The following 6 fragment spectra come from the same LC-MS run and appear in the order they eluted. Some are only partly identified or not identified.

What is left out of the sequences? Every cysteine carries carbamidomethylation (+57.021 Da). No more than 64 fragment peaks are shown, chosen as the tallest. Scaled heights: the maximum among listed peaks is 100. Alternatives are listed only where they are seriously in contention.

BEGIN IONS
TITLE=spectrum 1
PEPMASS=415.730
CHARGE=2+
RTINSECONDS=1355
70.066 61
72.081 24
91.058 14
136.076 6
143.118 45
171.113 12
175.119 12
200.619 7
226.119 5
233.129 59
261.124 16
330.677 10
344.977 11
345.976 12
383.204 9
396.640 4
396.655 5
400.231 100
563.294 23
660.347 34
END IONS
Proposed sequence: AVPYPQR
Assignment confidence: favoured
Peak annotations: y1 (175.119), y3 (400.231), y4 (563.294), y5 (660.347), y5²⁺ (330.677), b2 (171.113), y3-NH3 (383.204), a2 (143.118), int. PQ (226.119), int. PY-CO (233.129), int. PY (261.124), imm. P (70.066), imm. V (72.081), imm. Y (136.076)

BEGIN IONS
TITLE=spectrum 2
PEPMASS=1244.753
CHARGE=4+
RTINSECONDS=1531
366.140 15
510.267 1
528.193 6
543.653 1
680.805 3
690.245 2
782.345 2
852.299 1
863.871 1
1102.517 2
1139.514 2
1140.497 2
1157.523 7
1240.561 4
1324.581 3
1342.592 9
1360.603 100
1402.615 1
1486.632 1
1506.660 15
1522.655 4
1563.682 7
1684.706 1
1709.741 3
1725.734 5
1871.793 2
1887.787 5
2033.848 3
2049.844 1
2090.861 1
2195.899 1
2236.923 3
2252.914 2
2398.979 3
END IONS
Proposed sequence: not identified

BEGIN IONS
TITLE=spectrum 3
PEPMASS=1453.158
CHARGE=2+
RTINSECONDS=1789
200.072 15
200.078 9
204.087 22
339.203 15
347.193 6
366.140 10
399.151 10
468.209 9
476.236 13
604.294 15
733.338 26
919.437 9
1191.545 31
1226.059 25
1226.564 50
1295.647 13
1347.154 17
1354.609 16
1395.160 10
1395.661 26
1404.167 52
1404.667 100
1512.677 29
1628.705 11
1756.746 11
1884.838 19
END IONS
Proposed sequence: DKLPS(+79.97)TAEVKEDSAYGSQSVEQEAEK
Assignment confidence: favoured
Not ruled out: DKLPST(+79.97)AEVKEDSAYGSQSVEQEAEK - outside chance
Positional isomers that this scan does not fully resolve.
Peak annotations under the best match: y3 (347.193), y4 (476.236), y5 (604.294), y6 (733.338), y8 (919.437), y11 (1191.545), y12 (1354.609), y14 (1512.677), y16 (1756.746), y17 (1884.838), y23-H3PO4²⁺ (1226.059), b3-H2O (339.203), b12-H3PO4 (1295.647), precursor-H3PO4²⁺ (1404.167), y23-H3PO4²⁺+i (1226.564), precursor-H3PO4²⁺+i (1404.667)

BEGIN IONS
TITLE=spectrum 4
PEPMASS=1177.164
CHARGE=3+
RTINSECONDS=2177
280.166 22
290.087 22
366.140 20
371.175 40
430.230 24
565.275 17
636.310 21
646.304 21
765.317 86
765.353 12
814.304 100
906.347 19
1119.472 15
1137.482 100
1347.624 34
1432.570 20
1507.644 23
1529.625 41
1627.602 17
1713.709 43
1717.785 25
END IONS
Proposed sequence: none found

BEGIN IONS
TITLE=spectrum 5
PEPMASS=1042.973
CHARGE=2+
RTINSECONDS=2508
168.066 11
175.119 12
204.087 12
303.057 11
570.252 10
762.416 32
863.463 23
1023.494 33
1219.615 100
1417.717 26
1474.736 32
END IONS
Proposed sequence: TVDS(+79.97)QGPTPVCTPTFLER
Assignment confidence: uncertain
Not ruled out: T(+79.97)VDSQGPTPVCTPTFLER - outside chance
Positional isomers that this scan does not fully resolve.
Peak annotations under the best match: y1 (175.119), y6 (762.416), y7 (863.463), y8 (1023.494), y10 (1219.615), y12 (1417.717), y13 (1474.736), b6-H3PO4 (570.252)

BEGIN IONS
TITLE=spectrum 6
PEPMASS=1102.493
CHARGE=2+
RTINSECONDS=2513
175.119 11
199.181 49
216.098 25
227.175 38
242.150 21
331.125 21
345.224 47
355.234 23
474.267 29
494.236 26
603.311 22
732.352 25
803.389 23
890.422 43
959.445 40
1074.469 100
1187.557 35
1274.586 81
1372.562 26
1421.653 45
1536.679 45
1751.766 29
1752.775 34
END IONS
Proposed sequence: ILQSQDFSLDS(+79.97)SAEEEGLR
Assignment confidence: probable
Not ruled out: ILQSQDFSLDSS(+79.97)AEEEGLR - outside chance
Positional isomers that this scan does not fully resolve.
Share of listed intensity explained: 97% | Stretches of unproven order: S4-F7, S8-S11, G17-L18
Peak annotations under the best match: y1 (175.119), y3 (345.224), y4 (474.267), y5 (603.311), y6 (732.352), y7 (803.389), y8 (890.422), y12 (1372.562), b2 (227.175), b3 (355.234), y9-H3PO4 (959.445), y10-H3PO4 (1074.469), y11-H3PO4 (1187.557), y12-H3PO4 (1274.586), y13-H3PO4 (1421.653), y14-H3PO4 (1536.679), y16-H3PO4 (1751.766), a2 (199.181), int. QS (216.098), int. LQ (242.150), int. SQD (331.125), y16-H3PO4+i (1752.775)

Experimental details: Material from Homo sapiens was analysed. The digest was prepared with trypsin. Recorded with HCD fragmentation (instrument: Q Exactive HF).